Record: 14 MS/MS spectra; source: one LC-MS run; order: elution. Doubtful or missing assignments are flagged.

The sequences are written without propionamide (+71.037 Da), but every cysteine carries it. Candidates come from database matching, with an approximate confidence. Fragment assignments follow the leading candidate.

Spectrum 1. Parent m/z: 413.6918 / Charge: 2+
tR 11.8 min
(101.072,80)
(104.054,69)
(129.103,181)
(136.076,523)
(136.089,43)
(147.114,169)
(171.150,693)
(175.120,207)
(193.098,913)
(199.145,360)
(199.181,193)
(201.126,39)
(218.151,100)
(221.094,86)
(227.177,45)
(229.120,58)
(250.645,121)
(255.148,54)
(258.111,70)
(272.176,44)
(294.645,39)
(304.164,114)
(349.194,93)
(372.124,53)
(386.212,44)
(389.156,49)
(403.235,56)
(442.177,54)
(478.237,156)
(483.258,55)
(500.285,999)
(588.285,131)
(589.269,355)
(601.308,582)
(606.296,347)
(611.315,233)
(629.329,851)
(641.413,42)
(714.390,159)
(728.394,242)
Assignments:
m/z 147.114: y1 +K
m/z 218.151: y2 +A
m/z 349.194: y3 +M
m/z 478.237: y4 +E
m/z 606.296: y5 +Q
m/z 221.094: b2 +GY
m/z 129.103: y1-H2O
m/z 201.126: y2-NH3
m/z 588.285: y5-H2O
m/z 589.269: y5-NH3
m/z 294.645: y5-H2O++
m/z 193.098: a2
m/z 101.072: Imm-Q
m/z 104.054: Imm-M
m/z 136.076: Imm-Y
Hits:
* GYQEMAK (90%)
Matched intensity: 38%
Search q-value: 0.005
Measured neutral mass: 825.369 Da
Residues the ladder does not order: G1-Y2

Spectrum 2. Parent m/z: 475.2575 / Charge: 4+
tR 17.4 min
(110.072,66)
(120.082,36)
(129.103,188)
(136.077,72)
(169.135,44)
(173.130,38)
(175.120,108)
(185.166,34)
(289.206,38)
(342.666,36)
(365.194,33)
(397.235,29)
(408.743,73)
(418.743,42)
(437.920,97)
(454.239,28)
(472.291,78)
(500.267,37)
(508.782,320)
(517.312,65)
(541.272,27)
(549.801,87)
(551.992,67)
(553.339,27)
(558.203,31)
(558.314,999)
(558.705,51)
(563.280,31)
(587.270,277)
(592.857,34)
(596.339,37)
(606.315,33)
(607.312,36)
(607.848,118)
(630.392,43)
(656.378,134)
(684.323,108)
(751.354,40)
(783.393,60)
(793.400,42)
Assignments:
m/z 175.120: y1 +R
m/z 508.782: y8++
m/z 558.314: y9++ +V
m/z 607.848: y10++ +V
m/z 656.378: y11++ +P
m/z 437.920: y11+++
m/z 587.270: b5
m/z 684.323: b6 +P
m/z 342.666: b6++
m/z 783.393: b7 +V
m/z 500.267: y8-NH3++
m/z 549.801: y9-NH3++
m/z 454.239: b4-H2O
Hits:
* DDKLDPVVGREKEIER (90%)
Matched intensity: 64%
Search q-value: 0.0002
Measured neutral mass: 1897.001 Da
Residues the ladder does not order: D1-D5, G9-E15

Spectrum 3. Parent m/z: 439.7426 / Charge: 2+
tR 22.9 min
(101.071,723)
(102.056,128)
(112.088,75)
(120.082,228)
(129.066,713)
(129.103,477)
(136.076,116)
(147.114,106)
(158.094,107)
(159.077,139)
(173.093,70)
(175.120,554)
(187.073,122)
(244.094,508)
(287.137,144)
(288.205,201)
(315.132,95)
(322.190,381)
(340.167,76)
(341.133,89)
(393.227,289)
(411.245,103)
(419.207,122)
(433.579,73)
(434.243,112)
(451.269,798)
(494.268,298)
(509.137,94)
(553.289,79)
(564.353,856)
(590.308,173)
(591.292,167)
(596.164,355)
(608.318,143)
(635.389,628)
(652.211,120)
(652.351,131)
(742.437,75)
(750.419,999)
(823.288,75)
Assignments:
m/z 175.120: y1 +R
m/z 288.205: y2 +L
m/z 451.269: y3 +Y
m/z 564.353: y4 +L
m/z 635.389: y5 +A
m/z 750.419: y6 +D
m/z 129.066: b2 +GA
m/z 244.094: b3 +D
m/z 315.132: b4 +A
m/z 158.094: y1-NH3
m/z 434.243: y3-NH3
m/z 101.071: a2
m/z 287.137: a4
m/z 159.077: int AD-CO
m/z 187.073: int AD
m/z 112.088: Imm-R-NH3
m/z 136.076: Imm-Y
Hits:
* GADALYLR (99%)
Matched intensity: 64%
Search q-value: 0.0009
Measured neutral mass: 877.471 Da
Residues the ladder does not order: G1-A2

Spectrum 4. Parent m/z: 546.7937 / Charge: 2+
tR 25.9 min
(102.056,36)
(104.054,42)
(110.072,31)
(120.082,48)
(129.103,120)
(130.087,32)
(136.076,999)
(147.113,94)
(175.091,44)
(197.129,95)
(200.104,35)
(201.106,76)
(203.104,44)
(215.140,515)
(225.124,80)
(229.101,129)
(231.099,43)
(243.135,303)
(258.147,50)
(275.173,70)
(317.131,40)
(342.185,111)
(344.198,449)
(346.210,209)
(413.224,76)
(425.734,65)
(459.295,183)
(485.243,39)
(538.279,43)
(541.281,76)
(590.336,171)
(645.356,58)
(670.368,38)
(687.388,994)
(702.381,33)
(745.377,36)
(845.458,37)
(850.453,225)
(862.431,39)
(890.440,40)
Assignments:
m/z 147.113: y1 +K
m/z 275.173: y2 +Q
m/z 346.210: y3 +A
m/z 459.295: y4 +I
m/z 590.336: y5 +M
m/z 687.388: y6 +P
m/z 344.198: y6++
m/z 850.453: y7 +Y
m/z 425.734: y7++
m/z 243.135: b2 +EL
m/z 129.103: y1-H2O
m/z 130.087: y1-NH3
m/z 258.147: y2-NH3
m/z 670.368: y6-NH3
m/z 225.124: b2-H2O
m/z 485.243: b4-H2O
m/z 102.056: a1
m/z 215.140: a2
m/z 538.279: prec-NH3++
m/z 200.104: int AQ
m/z 201.106: int PM-CO
m/z 229.101: int PM
m/z 342.185: int PMI
m/z 413.224: int PMIA
m/z 541.281: int PMIAQ
m/z 104.054: Imm-M
m/z 136.076: Imm-Y
Hits:
* ELYPMIAQK (99%)
Matched intensity: 90%
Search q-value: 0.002
Measured neutral mass: 1091.573 Da
Residues the ladder does not order: E1-L2

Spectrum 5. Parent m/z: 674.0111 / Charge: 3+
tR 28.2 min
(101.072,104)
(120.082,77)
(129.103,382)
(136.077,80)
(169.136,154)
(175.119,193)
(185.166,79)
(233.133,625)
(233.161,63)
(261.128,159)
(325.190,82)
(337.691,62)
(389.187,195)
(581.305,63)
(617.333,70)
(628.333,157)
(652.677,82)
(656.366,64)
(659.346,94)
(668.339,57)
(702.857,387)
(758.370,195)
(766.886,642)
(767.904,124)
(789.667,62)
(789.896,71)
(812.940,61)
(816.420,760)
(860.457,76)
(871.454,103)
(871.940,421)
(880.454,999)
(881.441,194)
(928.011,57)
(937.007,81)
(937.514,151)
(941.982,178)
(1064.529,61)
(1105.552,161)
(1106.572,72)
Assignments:
m/z 175.119: y1 +R
m/z 337.691: y6++
m/z 659.346: y12++
m/z 702.857: y13++ +S
m/z 766.886: y14++ +Q
m/z 816.420: y15++ +V
m/z 880.454: y16++ +Q
m/z 937.007: y17++ +I
m/z 261.128: b2 +M[Oxidation]I
m/z 389.187: b3 +Q
m/z 656.366: y6-H2O
m/z 758.370: y14-NH3++
m/z 871.454: y16-H2O++
m/z 871.940: y16-NH3++
m/z 325.190: b3-CH4SO
m/z 233.133: a2
m/z 652.677: prec-CH4SO+++
m/z 668.339: prec-NH3+++
m/z 101.072: Imm-Q
m/z 937.514: y17++ 13C
Hits:
* M[Oxidation]IQVQSMLNVADNTGARR (90%)
Matched intensity: 71%
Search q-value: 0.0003
Measured neutral mass: 2019.011 Da
Residues the ladder does not order: M7-D12, N13-R17

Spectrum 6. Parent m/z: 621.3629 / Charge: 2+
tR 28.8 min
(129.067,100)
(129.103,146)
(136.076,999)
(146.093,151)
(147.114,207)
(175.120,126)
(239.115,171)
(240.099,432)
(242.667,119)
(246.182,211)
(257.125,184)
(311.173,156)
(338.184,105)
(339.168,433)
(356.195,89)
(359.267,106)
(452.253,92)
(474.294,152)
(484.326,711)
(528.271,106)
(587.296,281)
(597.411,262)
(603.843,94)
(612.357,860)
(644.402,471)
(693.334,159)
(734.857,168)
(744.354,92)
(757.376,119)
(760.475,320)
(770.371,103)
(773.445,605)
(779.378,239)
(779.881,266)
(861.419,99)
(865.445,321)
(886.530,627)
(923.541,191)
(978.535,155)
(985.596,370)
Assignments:
m/z 147.114: y1 +K
m/z 246.182: y2 +V
m/z 359.267: y3 +I
m/z 474.294: y4 +D
m/z 644.402: y6 +AV
m/z 773.445: y7 +E
m/z 886.530: y8 +L
m/z 985.596: y9 +V
m/z 257.125: b2 +QQ
m/z 356.195: b3 +V
m/z 129.103: y1-H2O
m/z 239.115: b2-H2O
m/z 240.099: b2-NH3
m/z 338.184: b3-H2O
m/z 339.168: b3-NH3
m/z 452.253: b4-NH3
m/z 865.445: b8-H2O
m/z 978.535: b9-H2O
m/z 612.357: prec-H2O++
Hits:
* QQVLEAVDIVK (99%)
Matched intensity: 54%
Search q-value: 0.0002
Measured neutral mass: 1240.711 Da
Residues the ladder does not order: A6-V7
Further peaks fit a co-eluting peptide: RYGKDHPVGYPDTAYYLPVIR, charge 4, m/z 620.83; its peaks: y1 175.120, y4 484.326, y5 597.411, b6 757.376, y6 760.475, y7 923.541

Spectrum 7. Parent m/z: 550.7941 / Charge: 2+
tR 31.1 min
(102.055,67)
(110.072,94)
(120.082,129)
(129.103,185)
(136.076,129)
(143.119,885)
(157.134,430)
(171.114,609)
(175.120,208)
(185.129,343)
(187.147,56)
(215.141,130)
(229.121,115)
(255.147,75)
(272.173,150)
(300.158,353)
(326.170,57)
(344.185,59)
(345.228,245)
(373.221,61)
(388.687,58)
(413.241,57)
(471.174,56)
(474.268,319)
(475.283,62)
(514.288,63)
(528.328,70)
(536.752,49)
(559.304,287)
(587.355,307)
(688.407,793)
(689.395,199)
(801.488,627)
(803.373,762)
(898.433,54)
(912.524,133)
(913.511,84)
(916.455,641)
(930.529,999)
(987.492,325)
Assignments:
m/z 175.120: y1 +R
m/z 272.173: y2 +P
m/z 373.221: y3 +T
m/z 559.304: y4 +W
m/z 803.373: y6 +DE
m/z 916.455: y7 +L
m/z 987.492: y8 +A
m/z 185.129: b2 +LA
m/z 413.241: b4 +LD
m/z 255.147: y2-NH3
m/z 157.134: a2
m/z 300.158: int ALD
m/z 102.055: Imm-E
Hits:
* LALDEWTPR (99%)
Matched intensity: 36%
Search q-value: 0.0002
Measured neutral mass: 1099.574 Da
Residues the ladder does not order: none

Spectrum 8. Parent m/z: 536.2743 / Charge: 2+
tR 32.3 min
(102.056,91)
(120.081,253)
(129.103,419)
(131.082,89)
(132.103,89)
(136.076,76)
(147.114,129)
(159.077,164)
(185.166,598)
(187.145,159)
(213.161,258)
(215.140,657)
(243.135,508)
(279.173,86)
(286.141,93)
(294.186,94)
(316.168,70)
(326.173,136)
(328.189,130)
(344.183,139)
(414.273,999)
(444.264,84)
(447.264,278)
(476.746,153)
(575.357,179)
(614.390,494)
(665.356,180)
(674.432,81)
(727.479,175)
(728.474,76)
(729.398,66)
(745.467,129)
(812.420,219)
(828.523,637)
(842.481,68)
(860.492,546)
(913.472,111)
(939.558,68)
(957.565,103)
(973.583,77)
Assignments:
m/z 147.114: y1 +K
m/z 294.186: y2 +F
m/z 665.356: y5 +EEI
m/z 812.420: y6 +F
m/z 913.472: y7 +T
m/z 159.077: b2 +TG
m/z 129.103: y1-H2O
m/z 476.746: y8-H2O++
m/z 131.082: a2
m/z 102.056: Imm-E
m/z 120.081: Imm-F
Hits:
* TGTFEEIFK (99%)
Matched intensity: 21%
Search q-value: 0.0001
Measured neutral mass: 1070.534 Da
Residues the ladder does not order: T1-G2, E5-I7

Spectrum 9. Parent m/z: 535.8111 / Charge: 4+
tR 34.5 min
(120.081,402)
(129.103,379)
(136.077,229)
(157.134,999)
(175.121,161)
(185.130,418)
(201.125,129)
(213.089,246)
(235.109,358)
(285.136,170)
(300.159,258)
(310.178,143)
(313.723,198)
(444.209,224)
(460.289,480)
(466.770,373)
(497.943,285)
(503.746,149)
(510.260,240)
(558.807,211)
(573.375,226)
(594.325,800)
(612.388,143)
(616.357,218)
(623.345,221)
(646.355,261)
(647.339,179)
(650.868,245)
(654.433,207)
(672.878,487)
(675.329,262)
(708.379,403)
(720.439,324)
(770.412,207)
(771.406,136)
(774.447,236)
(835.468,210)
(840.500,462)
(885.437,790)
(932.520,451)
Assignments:
m/z 175.121: y1 +R
m/z 646.355: y6
m/z 774.447: y7 +K
m/z 558.807: y10++ +DQV
m/z 594.325: y11++ +A
m/z 650.868: y12++ +I
m/z 708.379: y13++ +D
m/z 654.433: b6
m/z 840.500: b8 +AD
m/z 300.159: int LAD
Hits:
* LLRGTLADIADQVKEAGITR (90%)
Matched intensity: 26%
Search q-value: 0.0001
Measured neutral mass: 2139.215 Da
Residues the ladder does not order: L1-L6, D11-V13, E15-T19

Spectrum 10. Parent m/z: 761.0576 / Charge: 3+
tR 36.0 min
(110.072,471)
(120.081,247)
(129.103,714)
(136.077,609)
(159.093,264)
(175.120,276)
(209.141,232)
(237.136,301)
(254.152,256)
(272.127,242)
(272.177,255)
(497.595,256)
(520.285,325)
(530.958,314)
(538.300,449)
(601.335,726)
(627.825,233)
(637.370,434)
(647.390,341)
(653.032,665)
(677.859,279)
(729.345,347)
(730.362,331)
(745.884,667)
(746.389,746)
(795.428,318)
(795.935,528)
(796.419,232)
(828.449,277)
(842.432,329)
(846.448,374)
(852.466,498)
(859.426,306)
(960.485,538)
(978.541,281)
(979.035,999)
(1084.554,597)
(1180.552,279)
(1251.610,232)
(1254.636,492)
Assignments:
m/z 175.120: y1 +R
m/z 601.335: y5
m/z 730.362: y6 +E
m/z 859.426: y7 +E
m/z 960.485: y8 +T
m/z 1180.552: y10 +GY
m/z 1251.610: y11 +A
m/z 846.448: b7
m/z 828.449: b7-H2O
m/z 120.081: Imm-F
m/z 136.077: Imm-Y
Hits:
* RVFNIESIAAGYTEEPDITR (90%)
Matched intensity: 26%
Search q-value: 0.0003
Measured neutral mass: 2280.151 Da
Residues the ladder does not order: R1-S7, I8-A9, G11-Y12, P16-T19

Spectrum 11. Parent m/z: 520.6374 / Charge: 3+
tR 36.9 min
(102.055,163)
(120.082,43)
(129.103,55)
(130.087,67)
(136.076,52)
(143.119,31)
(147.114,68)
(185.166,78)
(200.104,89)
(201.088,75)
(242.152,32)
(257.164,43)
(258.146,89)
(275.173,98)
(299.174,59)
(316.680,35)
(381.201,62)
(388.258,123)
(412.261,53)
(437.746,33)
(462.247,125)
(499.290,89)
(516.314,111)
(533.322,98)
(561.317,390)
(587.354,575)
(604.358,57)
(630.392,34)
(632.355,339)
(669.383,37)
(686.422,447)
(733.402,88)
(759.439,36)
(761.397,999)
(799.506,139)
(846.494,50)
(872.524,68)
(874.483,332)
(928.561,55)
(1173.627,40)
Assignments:
m/z 147.114: y1 +K
m/z 275.173: y2 +Q
m/z 388.258: y3 +I
m/z 516.314: y4 +Q
m/z 587.354: y5 +A
m/z 686.422: y6 +V
m/z 799.506: y7 +L
m/z 928.561: y8 +E
m/z 462.247: b4
m/z 561.317: b5 +V
m/z 632.355: b6 +A
m/z 316.680: b6++
m/z 761.397: b7 +E
m/z 381.201: b7++
m/z 874.483: b8 +L
m/z 437.746: b8++
m/z 129.103: y1-H2O
m/z 130.087: y1-NH3
m/z 257.164: y2-H2O
m/z 258.146: y2-NH3
m/z 499.290: y4-NH3
m/z 533.322: a5
m/z 604.358: a6
m/z 733.402: a7
m/z 200.104: int AQ
m/z 201.088: int AE
m/z 242.152: int QI
m/z 299.174: int VAQ
m/z 102.055: Imm-E
m/z 120.082: Imm-F
Hits:
* RFASVAELVAQIQK (99%)
Matched intensity: 91%
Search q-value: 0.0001
Measured neutral mass: 1558.890 Da
Residues the ladder does not order: R1-S4

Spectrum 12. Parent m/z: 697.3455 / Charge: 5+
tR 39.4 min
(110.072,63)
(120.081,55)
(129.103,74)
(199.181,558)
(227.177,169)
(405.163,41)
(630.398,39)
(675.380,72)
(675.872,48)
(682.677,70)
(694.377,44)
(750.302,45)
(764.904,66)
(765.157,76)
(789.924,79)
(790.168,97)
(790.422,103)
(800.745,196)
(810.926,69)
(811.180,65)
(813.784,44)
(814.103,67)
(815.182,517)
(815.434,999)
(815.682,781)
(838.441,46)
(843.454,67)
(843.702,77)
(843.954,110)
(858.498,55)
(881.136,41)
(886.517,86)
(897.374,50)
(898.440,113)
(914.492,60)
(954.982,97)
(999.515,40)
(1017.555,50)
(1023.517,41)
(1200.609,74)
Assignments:
m/z 750.302: b6
m/z 897.374: b7 +F
m/z 129.103: y1-H2O
m/z 120.081: Imm-F
Hits:
* DTDRDFFM[Oxidation]SAEEAKEYGIIDEVLTYRKPK (60%)
Measured neutral mass: 3481.691 Da

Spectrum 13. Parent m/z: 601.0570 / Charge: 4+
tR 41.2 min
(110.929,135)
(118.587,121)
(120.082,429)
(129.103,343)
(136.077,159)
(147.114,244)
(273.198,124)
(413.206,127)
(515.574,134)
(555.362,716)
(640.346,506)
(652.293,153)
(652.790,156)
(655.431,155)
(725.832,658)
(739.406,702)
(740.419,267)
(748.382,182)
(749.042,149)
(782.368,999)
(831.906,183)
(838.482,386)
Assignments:
m/z 147.114: y1 +K
m/z 652.293: y10++
m/z 725.832: y11++ +F
m/z 782.368: y12++ +L
m/z 831.906: y13++ +V
m/z 748.382: y18+++
m/z 640.346: b6
m/z 739.406: b7 +V
m/z 838.482: b8 +V
m/z 129.103: y1-H2O
m/z 120.082: Imm-F
m/z 652.790: y10++ 13C
Hits:
* GTLRPDVVLFEDRMSEDFFK (90%)
Matched intensity: 70%
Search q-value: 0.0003
Measured neutral mass: 2400.199 Da
Residues the ladder does not order: G1-T2, L3-D6, E11-F19

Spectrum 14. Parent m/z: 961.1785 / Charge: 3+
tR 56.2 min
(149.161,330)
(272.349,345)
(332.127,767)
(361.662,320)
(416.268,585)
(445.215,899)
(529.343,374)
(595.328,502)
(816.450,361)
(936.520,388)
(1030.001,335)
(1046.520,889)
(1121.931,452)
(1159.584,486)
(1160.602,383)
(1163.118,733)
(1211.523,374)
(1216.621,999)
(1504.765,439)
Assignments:
m/z 416.268: y4
m/z 529.343: y5 +L
m/z 816.450: y8 +TGE
m/z 1046.520: y10 +DD
m/z 1159.584: y11 +L
m/z 1216.621: y12 +G
m/z 332.127: b3 +AME
m/z 445.215: b4 +L
m/z 595.328: int PLGPVM
Hits:
* AMELLPLGPVMIIDTAGLDDTGELGALR (90%)
Matched intensity: 59%
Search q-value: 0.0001
Measured neutral mass: 2880.514 Da
Residues the ladder does not order: A1-E3, L5-A16, T21-E23, G25-R28

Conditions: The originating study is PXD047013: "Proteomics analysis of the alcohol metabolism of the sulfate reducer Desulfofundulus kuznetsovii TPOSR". Sample species: Desulfofundulus sp. TPOSR. Experimental condition: strain: TPOSR (DSM 110707); genome: GCF_011393055.1; material: cells; treatment: lactate (20 mM) as electron donor; time: mid-exponential phase. Proteins were digested with trypsin. Precursors were fragmented using HCD; instrument: Orbitrap Exploris 480.